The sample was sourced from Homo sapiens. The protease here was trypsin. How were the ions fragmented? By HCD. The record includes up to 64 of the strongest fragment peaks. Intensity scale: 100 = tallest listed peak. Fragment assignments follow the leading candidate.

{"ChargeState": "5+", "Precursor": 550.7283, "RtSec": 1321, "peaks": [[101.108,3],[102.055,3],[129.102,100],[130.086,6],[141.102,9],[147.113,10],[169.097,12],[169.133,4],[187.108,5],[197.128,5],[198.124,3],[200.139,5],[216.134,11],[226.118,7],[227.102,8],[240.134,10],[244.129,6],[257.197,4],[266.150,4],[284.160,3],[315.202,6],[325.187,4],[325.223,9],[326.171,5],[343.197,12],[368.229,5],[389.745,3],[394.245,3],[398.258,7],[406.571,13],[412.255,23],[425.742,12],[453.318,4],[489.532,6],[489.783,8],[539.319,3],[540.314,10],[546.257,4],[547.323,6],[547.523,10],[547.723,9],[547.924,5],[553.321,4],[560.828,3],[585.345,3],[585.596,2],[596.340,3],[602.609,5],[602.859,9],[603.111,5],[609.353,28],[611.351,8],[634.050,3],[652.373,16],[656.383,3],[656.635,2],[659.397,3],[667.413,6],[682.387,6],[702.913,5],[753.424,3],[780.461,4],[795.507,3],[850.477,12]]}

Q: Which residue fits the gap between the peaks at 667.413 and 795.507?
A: The observed gap, 128.094, agrees with the residue mass of lysine (K), 128.095.

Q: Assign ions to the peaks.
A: 147.113: y1, 315.202: y3, 412.255: y4, 540.314: y6, 611.351: y7, 682.387: y8, 753.424: y9, 850.477: y10, 425.742: y10^2, 560.828: y13^2, 609.353: y14^2, 406.571: y14^3, 596.340: y20^3, 652.373: y22^3, 244.129: b2, 343.197: b3, 539.319: b5, 667.413: b6, 795.507: b7, 398.258: b7^2, 602.859: b12^2, 659.397: b13^2, 702.913: b14^2, 634.050: b19^3, 129.102: y1-H2O, 130.086: y1-NH3, 200.139: y2-H2O, 394.245: y4-H2O, 226.118: b2-H2O, 227.102: b2-NH3, 325.187: b3-H2O, 326.171: b3-NH3, 389.745: b7-NH3^2, 101.108: a1, 216.134: a2, 547.323: prec-NH3^5, 141.102: internal PA-CO, 169.097: internal PA, 169.133: internal VP-CO, 197.128: internal VP, 240.134: internal PAA, 257.197: internal KK, 266.150: internal APP, 325.223: internal PVK, 368.229: internal KPAA, 453.318: internal PVKK, 547.523: prec-NH3^5 M+1, 547.723: prec-NH3^5 M+2, 547.924: prec-NH3^5 M+3

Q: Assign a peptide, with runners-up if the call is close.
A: KDVPVKKPAGPSISKPAAKPAAAGAPPAK
Conf.: 99%

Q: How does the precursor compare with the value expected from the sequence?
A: The deviation from the calculated m/z of 550.7276 is +1.3 ppm.

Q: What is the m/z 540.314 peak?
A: Ion y6 is the peak at m/z 540.314: the last 6 residues (GAPPAK), charge 1+.

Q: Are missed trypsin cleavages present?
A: 2, C-terminal to K1 and K6.

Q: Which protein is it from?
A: Myosin light chain 6B (MYL6B, P14649), residues 5 to 33.